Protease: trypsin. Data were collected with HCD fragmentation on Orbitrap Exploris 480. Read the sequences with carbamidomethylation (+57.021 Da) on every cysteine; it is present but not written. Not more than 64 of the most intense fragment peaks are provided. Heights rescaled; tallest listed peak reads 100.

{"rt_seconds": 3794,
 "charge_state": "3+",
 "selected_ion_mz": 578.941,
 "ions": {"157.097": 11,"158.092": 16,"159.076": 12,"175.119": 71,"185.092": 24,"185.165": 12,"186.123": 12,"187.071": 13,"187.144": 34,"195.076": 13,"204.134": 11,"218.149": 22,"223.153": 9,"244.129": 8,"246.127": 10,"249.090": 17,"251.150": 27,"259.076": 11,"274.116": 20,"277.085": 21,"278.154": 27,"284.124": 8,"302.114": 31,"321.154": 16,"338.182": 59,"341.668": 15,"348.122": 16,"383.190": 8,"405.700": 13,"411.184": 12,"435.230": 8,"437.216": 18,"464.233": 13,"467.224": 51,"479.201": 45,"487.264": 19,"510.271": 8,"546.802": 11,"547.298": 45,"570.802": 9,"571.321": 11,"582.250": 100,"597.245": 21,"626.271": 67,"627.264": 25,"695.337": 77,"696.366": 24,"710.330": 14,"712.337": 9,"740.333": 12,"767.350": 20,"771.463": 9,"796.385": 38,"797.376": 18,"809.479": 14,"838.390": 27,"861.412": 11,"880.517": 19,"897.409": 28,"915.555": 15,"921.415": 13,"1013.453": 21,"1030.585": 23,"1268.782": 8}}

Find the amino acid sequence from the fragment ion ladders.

The precursor's neutral mass is 1733.801 Da, given m/z 578.941 and charge 3+.

The y ions, taken from the C-terminus, build up from water plus a proton (19.018):
y1 175.119: +156.101 = R
y2 338.182: +163.063 = Y
y3 467.224: +129.042 = E
y4 582.250: +115.026 = a mass that would fit D
y5 695.337: +113.087 = L/I
y6 796.385: +101.048 = T
From: last y ion; to: whole peptide (MH+); difference: 938.42 = a stretch of undetermined residues

b ions: N-terminus first, starting mass one proton (1.007):
b 187.071: +186.064 = possibly W, or A + D, or E + G
b 437.216: +250.145 = possibly H + L/I
b 597.245: +160.029 = C(+57.02)
b 710.330: +113.085 = L/I
b 767.350: +57.020 = G
b 838.390: +71.040 = A

Joining the ladders at b 838.390 and y 796.385: 101.04 = T

That gives [gap 186.064][gap 250.145]CLGATTL[gap 115.026]EYR; these steps do not settle the rest. L = Leu or Ile.

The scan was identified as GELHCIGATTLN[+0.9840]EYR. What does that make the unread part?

GE accounts for the 186.064 gap (calc. 186.064).
LH accounts for the 250.145 gap (calc. 250.143).
N[+0.9840] accounts for the 115.026 gap (calc. 115.027).
Calculated mass 1733.804 Da; observed 1733.801 Da.

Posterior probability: 0.99
Fragment matches: 582.250 is y4; 695.337 is y5; 175.119 is y1; 338.182 is y2; 467.224 is y3; 796.385 is y6; 838.390 is b8; 597.245 is b5; 767.350 is b7; 437.216 is b4; 158.092 is y1-NH3; 321.154 is y2-NH3; 710.330 is b6; 921.415 is b9-H2O; 187.071 is b2; 411.184 is int LHC; 159.076 is a2